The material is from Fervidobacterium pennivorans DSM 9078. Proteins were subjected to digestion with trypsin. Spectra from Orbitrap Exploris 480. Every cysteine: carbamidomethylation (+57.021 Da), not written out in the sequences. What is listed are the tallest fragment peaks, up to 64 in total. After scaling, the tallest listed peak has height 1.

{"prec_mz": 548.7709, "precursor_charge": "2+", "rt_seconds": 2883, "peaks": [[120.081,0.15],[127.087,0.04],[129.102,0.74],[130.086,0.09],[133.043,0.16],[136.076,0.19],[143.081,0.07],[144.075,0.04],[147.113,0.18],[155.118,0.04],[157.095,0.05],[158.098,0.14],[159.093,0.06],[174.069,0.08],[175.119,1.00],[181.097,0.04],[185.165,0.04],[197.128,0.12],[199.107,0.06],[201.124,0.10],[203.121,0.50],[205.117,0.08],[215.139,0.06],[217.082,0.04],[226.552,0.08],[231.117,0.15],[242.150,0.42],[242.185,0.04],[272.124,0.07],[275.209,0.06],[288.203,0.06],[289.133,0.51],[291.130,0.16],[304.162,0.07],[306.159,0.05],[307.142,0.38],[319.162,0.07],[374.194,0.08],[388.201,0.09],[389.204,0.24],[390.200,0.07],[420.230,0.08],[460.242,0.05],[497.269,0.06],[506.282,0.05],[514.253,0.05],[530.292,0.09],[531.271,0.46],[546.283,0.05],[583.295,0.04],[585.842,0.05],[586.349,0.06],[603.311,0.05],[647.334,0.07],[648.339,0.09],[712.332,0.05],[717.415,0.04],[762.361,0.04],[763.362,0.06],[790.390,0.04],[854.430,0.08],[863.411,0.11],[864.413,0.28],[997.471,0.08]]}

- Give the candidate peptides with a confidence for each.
  VGDIEYLCK [firm]

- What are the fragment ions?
  y1 147.113, y2 307.142, y3 420.230, y4 583.295, y5 712.332, y8 997.471, b2 157.095, b3 272.124, b5 514.253, b7 790.390, y1-NH3 130.086, y2-H2O 289.133, a2 129.102, imm C(cam) 133.043, imm Y 136.076

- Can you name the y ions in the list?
  y1, y2, y3, y4, y5 and y8.